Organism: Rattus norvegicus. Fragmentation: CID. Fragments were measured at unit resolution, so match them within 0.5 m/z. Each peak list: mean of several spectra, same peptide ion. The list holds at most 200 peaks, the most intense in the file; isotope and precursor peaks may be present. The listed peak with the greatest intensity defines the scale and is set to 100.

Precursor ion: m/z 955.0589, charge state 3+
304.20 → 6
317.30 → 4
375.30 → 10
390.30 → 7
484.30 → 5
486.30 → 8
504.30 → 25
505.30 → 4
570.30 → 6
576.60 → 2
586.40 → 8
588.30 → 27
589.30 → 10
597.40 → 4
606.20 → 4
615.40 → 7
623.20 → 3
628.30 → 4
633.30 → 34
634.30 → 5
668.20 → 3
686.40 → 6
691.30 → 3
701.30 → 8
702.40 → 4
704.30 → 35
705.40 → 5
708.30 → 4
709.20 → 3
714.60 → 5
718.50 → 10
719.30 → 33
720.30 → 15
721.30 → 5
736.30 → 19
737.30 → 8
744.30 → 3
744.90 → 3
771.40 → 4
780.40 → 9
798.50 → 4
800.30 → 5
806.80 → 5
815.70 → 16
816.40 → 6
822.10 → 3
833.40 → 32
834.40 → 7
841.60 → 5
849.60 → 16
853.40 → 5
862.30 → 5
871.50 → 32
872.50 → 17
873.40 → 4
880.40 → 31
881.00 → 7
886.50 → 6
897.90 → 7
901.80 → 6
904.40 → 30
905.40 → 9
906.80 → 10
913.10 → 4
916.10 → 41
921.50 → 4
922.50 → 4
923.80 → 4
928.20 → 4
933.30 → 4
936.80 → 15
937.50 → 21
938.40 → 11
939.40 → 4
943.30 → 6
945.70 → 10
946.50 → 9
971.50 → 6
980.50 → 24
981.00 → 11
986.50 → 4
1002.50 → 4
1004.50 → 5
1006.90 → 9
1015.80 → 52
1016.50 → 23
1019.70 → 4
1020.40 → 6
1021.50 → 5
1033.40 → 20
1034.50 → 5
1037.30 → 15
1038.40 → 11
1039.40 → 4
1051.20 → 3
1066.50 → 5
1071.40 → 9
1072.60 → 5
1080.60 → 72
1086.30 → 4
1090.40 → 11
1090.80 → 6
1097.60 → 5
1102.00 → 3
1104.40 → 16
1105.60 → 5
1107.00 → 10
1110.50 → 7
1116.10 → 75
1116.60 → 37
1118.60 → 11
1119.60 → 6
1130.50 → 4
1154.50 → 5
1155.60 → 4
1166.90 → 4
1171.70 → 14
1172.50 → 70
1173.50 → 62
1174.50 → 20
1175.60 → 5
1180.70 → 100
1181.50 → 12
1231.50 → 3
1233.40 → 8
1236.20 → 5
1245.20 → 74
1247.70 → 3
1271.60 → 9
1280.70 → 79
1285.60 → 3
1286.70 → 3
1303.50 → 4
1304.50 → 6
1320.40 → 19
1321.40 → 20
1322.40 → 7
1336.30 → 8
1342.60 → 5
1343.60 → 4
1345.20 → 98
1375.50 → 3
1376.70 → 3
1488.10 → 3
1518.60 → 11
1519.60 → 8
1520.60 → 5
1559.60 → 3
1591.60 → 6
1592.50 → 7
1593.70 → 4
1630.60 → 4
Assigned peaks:
304.20 y2+
375.30 y3+
486.30 y4-H2O+
504.30 y4+
505.30 y4+ isotope
633.30 y5+
634.30 y5+ isotope
701.30 b7+
702.40 b7+ isotope
704.30 y6+
705.40 y6+ isotope
780.40 b15++
800.30 b8+
815.70 b16++
833.40 y7+
834.40 y7+ isotope
871.50 b17-H2O++
880.40 b17++
904.40 y8+
905.40 y8+ isotope
906.80 b18-H2O++
916.10 b18++
980.50 b19++
986.50 b10+
1006.90 b20-H2O++
1015.80 b20++
1033.40 y9+
1034.50 y9+ isotope
1071.40 b21-H2O++
1080.60 b21++
1104.40 y10+
1105.60 y10+ isotope
1107.00 b22-H2O++
1116.10 b22++
1171.70 b23-H2O++
1180.70 b23++
1245.20 b24++
1271.60 b25-H2O++
1280.70 b25++
1304.50 y12+
1345.20 b26++
1559.60 b15+
1630.60 b16+
Possible peptides:
1. RGGGEDEVGEEDEEAAEAEAEAEEAER [0.99]
Bond coverage: 15 of 26
Residues the ladder does not order: R1-E7, G9-E10, E11-A15